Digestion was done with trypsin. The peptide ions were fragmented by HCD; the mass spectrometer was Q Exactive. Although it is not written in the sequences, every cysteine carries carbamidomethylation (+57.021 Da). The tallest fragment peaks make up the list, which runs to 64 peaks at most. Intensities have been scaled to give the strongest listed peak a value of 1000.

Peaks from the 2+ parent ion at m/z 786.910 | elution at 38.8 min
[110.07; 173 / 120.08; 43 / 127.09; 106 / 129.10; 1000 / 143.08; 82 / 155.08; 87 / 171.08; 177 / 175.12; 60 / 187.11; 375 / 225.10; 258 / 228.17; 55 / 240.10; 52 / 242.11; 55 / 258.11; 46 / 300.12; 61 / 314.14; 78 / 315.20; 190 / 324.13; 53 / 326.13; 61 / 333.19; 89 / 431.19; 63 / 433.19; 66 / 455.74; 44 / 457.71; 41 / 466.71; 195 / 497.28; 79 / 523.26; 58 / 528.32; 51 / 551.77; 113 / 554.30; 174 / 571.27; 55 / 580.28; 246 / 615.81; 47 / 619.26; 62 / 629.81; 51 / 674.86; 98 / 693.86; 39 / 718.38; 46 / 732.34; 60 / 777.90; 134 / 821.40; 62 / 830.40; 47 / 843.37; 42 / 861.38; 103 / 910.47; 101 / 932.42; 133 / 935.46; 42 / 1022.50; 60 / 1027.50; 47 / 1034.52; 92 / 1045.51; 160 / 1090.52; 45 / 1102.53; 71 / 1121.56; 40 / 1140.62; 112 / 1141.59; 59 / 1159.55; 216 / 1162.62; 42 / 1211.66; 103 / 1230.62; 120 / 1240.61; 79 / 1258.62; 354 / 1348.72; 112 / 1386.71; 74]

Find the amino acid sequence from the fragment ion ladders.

Precursor record: m/z 786.910 | charge 2+ | neutral mass 1571.805 Da.

y series, reading in from the C-terminus, initial value water plus a proton (19.018):
y2 187.11: +168.09 = possibly A + P
y3 315.20: +128.09 = K
y(n) 528.32: +213.12 = possibly G + R, or N + V
y(n) 1140.62: +612.30 = residues not identified by this step
y(n) 1211.66: +71.04 = A
y(n) 1348.72: +137.06 = H
Step from the last y ion to MH+: 224.09 = possibly H + S

For the b series, read from the N-terminus and start from a proton (1.007):
b2 225.10: +224.09 = possibly H + S
b4 433.19: +208.09 = possibly A + H
b(n) 619.26: +186.07 = possibly W, or A + D, or E + G
b(n) 732.34: +113.08 = L/I
b(n) 861.38: +129.04 = E
b(n) 932.42: +71.04 = A
b(n) 1045.51: +113.09 = L/I
b(n) 1102.53: +57.02 = G
b(n) 1159.55: +57.02 = G
b(n) 1258.62: +99.07 = V
b(n) 1386.71: +128.09 = K
The gap from the last b ion to the whole peptide (MH+, less water) is 168.09, which corresponds to possibly A + P

Result: [224.09]HA[186.07]LEALGGVK[168.09], incomplete where a mass is shown. L is written for L/I.

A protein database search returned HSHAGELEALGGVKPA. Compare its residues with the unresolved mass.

HS weighs 224.091, for the gap of 224.09.
GE weighs 186.064, for the gap of 186.07.
PA weighs 168.090, for the gap of 168.09.
Whole peptide: calculated 1571.806 Da, measured 1571.805.

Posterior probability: 99%
Assigned peaks: y2 187.11, b13 1258.62, b2 225.10, b12++ 580.28, b12 1159.55, b9++ 466.71, y3 315.20, imm H 110.07, b10 1045.51, precursor-H2O++ 777.90, b9 932.42, a13 1230.62, b11++ 551.77, y12 1140.62, y14 1348.72, b8 861.38, y13 1211.66, y14++ 674.86, b13-H2O 1240.61, b14 1386.71, b11 1102.53, b4 433.19, b8++ 431.19, b6 619.26, b7 732.34, b10++ 523.26, int VK 228.17, b12-H2O++ 571.27, int AGE-H2O 240.10, y6 528.32, b13++ 629.81, b10-H2O 1027.50, int AGE 258.11, y15++ 718.38, b8-H2O 843.37, b9-H2O++ 457.71, b14++ 693.86